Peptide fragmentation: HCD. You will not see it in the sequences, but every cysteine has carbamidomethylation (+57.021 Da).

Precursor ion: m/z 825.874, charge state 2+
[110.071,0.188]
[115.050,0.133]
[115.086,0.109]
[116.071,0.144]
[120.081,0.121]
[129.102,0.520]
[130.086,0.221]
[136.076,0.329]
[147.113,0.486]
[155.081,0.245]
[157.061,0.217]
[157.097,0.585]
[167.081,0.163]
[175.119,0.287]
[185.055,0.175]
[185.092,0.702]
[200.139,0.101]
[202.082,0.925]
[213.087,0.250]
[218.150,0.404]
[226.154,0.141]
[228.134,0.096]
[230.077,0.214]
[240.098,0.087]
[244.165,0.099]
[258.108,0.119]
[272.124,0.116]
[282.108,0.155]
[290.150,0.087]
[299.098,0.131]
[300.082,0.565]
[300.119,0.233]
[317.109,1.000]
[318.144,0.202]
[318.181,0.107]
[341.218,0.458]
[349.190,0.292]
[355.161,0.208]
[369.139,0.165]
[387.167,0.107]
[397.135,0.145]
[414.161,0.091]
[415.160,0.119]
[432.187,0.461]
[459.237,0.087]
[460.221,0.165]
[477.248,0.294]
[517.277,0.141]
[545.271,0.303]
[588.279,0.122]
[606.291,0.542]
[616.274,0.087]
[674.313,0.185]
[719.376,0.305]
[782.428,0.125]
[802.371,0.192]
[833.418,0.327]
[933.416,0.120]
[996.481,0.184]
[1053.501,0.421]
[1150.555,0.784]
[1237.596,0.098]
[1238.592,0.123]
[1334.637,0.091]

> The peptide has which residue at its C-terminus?
Lysine (K).

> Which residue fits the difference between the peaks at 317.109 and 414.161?
The gap comes to 97.052. The residue that fits is proline (P), residue mass 97.053.

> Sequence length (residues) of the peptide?
15 residues long.

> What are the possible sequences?
SNDPSPGYNIEQMAK [near certain, 99%]

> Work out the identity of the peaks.
129.102 -> y1-H2O; 130.086 -> y1-NH3; 136.076 -> Y immonium; 147.113 -> y1; 155.081 -> int. PG; 157.097 -> int. PS-CO; 167.081 -> int. PS-H2O; 185.055 -> b2-NH3; 185.092 -> int. PS; 200.139 -> y2-H2O; 202.082 -> b2; 213.087 -> int. DP; 218.150 -> y2; 228.134 -> int. NI; 230.077 -> int. ND; 240.098 -> int. EQ-H2O; 258.108 -> int. EQ; 282.108 -> int. DPS-H2O; 299.098 -> b3-H2O; 300.082 -> b3-NH3; 300.119 -> int. DPS; 317.109 -> b3; 318.144 -> int. PGY; 349.190 -> y3; 397.135 -> b4-NH3; 414.161 -> b4; 432.187 -> int. PGYN; 459.237 -> y4-H2O; 460.221 -> y4-NH3; 477.248 -> y4; 545.271 -> int. PGYNI; 588.279 -> y5-H2O; 606.291 -> y5; 616.274 -> int. PSPGYN; 674.313 -> int. PGYNIE; 719.376 -> y6; 833.418 -> y7; 996.481 -> y8; 1053.501 -> y9; 1150.555 -> y10; 1237.596 -> y11; 1238.592 -> y11 13C; 1334.637 -> y12

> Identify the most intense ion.
It is b3 at m/z 317.109: the first 3 residues (SND), charge 1+.

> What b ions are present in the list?
b2, b3 and b4.